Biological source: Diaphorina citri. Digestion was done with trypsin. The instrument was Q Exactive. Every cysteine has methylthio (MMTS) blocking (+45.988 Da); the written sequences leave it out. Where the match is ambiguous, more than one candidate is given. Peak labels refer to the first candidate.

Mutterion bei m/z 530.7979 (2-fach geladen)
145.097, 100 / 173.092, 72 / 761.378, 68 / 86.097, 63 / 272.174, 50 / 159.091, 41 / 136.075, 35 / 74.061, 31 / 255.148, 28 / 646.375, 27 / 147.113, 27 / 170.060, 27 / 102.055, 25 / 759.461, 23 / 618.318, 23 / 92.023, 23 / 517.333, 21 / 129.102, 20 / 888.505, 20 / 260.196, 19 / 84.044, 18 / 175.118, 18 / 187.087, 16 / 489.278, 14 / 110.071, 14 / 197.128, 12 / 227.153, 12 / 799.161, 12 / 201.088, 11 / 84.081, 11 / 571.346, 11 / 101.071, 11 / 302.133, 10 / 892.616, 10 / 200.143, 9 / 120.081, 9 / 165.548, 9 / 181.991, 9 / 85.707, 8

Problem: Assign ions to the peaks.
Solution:
147.113	y1 +K
260.196	y2 +I
517.333	y5 +GSI
646.375	y6 +E
759.461	y7 +L
888.505	y8 +E
173.092	b2 +TA
302.133	b3 +E
129.102	y1-H2O
74.061	a1
145.097	a2
201.088	int(AE)
84.044	imm E-H2O
84.081	imm K-NH3
86.097	imm L/I
102.055	imm E

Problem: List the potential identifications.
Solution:
  TAELEGSIIK	0.99

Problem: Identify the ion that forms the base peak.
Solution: m/z 145.097 = a2; the first 2 residues (TA), charge 1+, minus CO.

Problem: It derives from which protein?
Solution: LOW QUALITY PROTEIN: apolipophorins-like (LOC103505251, A0A3Q0IJI9), residues 650 to 659.

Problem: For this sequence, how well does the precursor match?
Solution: The calculated m/z comes out at 530.7979, for an error of +0.1 ppm.

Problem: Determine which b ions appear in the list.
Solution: b2 and b3.